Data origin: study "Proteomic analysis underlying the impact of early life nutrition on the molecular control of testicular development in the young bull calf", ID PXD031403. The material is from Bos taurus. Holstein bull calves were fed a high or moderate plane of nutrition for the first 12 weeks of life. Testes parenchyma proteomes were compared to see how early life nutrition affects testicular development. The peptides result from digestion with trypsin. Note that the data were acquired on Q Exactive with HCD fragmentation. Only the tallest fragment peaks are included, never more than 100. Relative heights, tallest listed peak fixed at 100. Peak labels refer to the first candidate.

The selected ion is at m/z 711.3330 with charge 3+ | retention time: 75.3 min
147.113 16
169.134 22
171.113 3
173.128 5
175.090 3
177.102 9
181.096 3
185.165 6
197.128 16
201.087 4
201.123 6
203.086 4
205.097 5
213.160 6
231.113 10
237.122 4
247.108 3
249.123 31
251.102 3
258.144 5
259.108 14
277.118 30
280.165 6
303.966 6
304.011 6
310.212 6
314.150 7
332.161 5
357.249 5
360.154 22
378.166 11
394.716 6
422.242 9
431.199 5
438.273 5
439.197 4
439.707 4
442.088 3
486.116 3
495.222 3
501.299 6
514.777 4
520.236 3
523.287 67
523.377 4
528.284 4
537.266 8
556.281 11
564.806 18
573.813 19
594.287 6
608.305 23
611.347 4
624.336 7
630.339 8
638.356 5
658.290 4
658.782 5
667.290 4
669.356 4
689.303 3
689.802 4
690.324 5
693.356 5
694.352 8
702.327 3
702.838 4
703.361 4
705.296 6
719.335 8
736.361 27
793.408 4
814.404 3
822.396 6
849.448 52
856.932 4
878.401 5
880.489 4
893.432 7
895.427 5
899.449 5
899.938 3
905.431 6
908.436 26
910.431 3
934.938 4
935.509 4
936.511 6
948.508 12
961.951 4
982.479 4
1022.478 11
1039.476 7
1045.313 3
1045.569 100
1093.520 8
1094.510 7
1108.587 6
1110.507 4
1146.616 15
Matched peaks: y8 = 908.436, y1 = 147.113, b9 = 1022.478, b10 = 1093.520, y6 = 630.339, y9 = 1039.476, b8 = 893.432, y5 = 501.299, b5 = 594.287, b7 = 822.396, b6 = 693.356, y3 = 357.249, y10 = 1110.507, y7 = 793.408, b4 = 495.222, y9^2 = 520.236
Best candidate: DELHVVEAEAMN(deam)YEGSPIK
Reliability: 0.90
Alternative assignments: n/a
Formula: C92H142N22O34S; Error: -0.4 ppm; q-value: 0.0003; Neutral mass: 2130.977 Da